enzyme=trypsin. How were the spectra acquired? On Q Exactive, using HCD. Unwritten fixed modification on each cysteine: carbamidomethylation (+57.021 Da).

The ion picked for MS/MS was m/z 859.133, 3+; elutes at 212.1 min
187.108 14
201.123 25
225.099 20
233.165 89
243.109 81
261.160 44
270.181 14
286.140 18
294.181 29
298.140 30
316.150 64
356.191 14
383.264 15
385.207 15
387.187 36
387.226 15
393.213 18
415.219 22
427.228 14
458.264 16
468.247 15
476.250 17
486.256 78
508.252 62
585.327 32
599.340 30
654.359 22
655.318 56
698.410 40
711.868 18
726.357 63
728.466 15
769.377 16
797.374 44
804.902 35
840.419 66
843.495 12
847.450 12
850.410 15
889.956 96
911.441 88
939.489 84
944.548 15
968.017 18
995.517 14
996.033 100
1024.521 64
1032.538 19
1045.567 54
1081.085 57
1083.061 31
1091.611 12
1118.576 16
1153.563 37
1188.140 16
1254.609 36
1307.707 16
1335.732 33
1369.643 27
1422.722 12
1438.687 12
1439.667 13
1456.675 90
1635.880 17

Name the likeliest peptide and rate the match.
VTDVAVLVVAADDGVRPQTLEAISH
Conf.: 0.99

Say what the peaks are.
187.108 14 ?
201.123 25 b2
225.099 20 y2-H2O
233.165 89 ?
243.109 81 y2
261.160 44 ?
270.181 14 int(VAV)
286.140 18 int(DVA)
294.181 29 ?
298.140 30 b3-H2O
316.150 64 b3
356.191 14 y3
383.264 15 int(VAVL)
385.207 15 int(DVAV)
387.187 36 int(TDVA)
387.226 15 a4
393.213 18 ?
415.219 22 b4
427.228 14 y4
458.264 16 a5
468.247 15 b5-H2O
476.250 17 ?
486.256 78 b5
508.252 62 ?
585.327 32 b6
599.340 30 ?
654.359 22 y12++
655.318 56 ?
698.410 40 b7
711.868 18 y13++
726.357 63 ?
728.466 15 ?
769.377 16 y14++
797.374 44 ?
804.902 35 y15++
840.419 66 y16++
843.495 12 ?
847.450 12 ?
850.410 15 ?
889.956 96 y17++
911.441 88 ?
939.489 84 y18++
944.548 15 ?
968.017 18 ?
995.517 14 y9
996.033 100 y19++
1024.521 64 ?
1032.538 19 ?
1045.567 54 y20++
1081.085 57 y21++
1083.061 31 ?
1091.611 12 ?
1118.576 16 ?
1153.563 37 ?
1188.140 16 y23++
1254.609 36 ?
1307.707 16 y12
1335.732 33 ?
1369.643 27 ?
1422.722 12 y13
1438.687 12 ?
1439.667 13 ?
1456.675 90 ?
1635.880 17 ?

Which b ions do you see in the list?
b2, b3, b4, b5, b6 and b7.

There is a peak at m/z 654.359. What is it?
You are looking at y12++ at m/z 654.359, which corresponds to the last 12 residues (GVRPQTLEAISH), charge 2+.